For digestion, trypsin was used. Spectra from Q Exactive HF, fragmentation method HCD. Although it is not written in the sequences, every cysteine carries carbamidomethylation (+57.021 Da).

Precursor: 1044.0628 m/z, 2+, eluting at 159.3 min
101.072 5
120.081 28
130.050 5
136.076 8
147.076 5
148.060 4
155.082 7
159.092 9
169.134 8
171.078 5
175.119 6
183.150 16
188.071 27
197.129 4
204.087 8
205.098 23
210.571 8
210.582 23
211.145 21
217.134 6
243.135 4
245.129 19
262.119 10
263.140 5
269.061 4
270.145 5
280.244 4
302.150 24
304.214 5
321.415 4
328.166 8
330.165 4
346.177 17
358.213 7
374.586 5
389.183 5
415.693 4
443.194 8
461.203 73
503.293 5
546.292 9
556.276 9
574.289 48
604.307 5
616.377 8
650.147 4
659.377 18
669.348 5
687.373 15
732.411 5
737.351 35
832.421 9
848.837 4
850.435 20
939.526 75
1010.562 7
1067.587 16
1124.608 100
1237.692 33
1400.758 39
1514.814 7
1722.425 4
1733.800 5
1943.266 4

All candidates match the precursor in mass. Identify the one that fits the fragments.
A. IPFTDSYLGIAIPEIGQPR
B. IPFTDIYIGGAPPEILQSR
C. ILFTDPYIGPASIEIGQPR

Option B.

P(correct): 99%
Peak annotations: 1124.608 y_11 | 939.526 y_8 | 461.203 PFTD internal | 574.289 b_5 | 1400.758 y_13 | 737.351 PFTDIY internal | 1237.692 y_12 | 120.081 imm. F | 211.145 b_2 | 850.435 b_7 | 245.129 PF internal | 659.377 a_6 | 346.177 PFT internal | 1067.587 y_10 | 183.150 a_2 | 687.373 b_6 | 556.276 b_5-18 | 546.292 a_5 | 832.421 b_7-18 | 616.377 y_5 | 328.166 PFT-18 internal | 136.076 imm. Y | 358.213 b_3 | 1010.562 y_9 | 175.119 y_1 | 217.134 PF-28 internal | 503.293 y_4 | 101.072 imm. Q | 330.165 TDI internal | 243.135 EI internal